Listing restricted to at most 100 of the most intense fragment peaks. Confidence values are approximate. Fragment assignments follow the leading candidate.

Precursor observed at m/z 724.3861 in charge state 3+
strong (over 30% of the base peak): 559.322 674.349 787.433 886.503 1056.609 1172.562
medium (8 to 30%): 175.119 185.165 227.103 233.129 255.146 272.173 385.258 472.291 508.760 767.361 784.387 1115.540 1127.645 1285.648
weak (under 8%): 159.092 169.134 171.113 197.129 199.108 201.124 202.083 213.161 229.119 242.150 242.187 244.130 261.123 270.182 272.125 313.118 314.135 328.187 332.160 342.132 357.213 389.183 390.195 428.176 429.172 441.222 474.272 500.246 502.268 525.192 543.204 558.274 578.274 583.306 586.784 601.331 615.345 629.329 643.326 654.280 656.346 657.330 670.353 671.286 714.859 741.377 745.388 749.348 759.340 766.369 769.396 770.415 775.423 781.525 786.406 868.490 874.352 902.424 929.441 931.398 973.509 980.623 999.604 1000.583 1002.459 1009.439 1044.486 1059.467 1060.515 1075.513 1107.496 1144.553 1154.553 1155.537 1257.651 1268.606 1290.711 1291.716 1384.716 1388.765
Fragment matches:
int(GI)	171.113
y1	175.119
int(IV-CO)	185.165
int(PE-CO)	199.108
int(SL)	201.124
int(SN)	202.083
int(IV)	213.161
int(PE)	227.103
int(LD)	229.119
int(PY-CO)	233.129
int(AGI)	242.150
b2	242.187
int(KD)	244.130
y2-NH3	255.146
int(PY)	261.123
int(GIV)	270.182
y2	272.173
int(PES)	314.135
int(VLD)	328.187
int(PYA)	332.160
int(DPE)	342.132
b3	357.213
y3	385.258
int(PYAG)	389.183
int(PESN)	428.176
b8(2+)	441.222
y4	472.291
int(PYAGI)	502.268
b10(2+)	558.274
y5	559.322
b11-NH3(2+)	578.274
b5	583.306
b11(2+)	586.784
b12(2+)	643.326
y6	674.349
b7-H2O	766.369
b7-NH3	767.361
b7	784.387
y15-NH3(2+)	786.406
y7	787.433
y8-H2O	868.490
y8	886.503
y10	1056.609
b10	1115.540
y11	1127.645
b11-H2O	1154.553
b11-NH3	1155.537
b11	1172.562
a12	1257.651
b12	1285.648
y12	1290.711
y12 isotope	1291.716
b13	1384.716
Best match: IKDPESNPYAGIVLDSSLPR
Posterior probability: 99%
Other contenders: -
Molecular formula: C96H155N25O32 | Theoretical neutral mass: 2170.1270 Da | Error: +4.4 ppm | Matched intensity: 82% | Cleavages seen: 16 of 19 | Source protein: Uncharacterized protein (FUG_LOCUS355961, A0A2H3FKQ9) | Location: 17-36 | Taxon: Gibberella zeae | Neutral mass: 2170.136 Da | Order not fixed by the main ion series: I1-K2, P4-E5, S6-N7

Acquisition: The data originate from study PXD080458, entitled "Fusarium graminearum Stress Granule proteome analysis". The specimen is from Fusarium graminearum. The sample: extract: stress granule-enriched fraction. Peptides were produced with trypsin as the protease. The spectra were recorded on Q Exactive.